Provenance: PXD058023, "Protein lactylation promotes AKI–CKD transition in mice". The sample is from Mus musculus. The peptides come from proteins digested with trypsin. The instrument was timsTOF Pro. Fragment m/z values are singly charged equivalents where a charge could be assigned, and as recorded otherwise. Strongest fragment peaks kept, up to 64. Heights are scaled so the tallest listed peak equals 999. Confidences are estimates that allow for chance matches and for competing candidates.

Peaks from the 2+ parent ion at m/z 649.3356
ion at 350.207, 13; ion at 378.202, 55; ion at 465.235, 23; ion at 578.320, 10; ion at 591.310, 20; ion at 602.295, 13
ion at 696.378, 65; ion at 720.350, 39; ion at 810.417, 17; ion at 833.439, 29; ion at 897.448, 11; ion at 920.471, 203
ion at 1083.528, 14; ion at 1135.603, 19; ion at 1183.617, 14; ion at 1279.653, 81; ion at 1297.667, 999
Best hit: YK[hydroxyisobutyryl]SIESETVR
Conf.: 0.40
Runners-up: none
Precursor neutral mass: 1296.657 Da
Ions assigned:
* 1297.667 = precursor+
* 920.471 = y8+
* 378.202 = b2+
* 720.350 = y6+
* 833.439 = y7+
* 465.235 = b3+
* 591.310 = y5+
* 350.207 = a2+
* 578.320 = b4+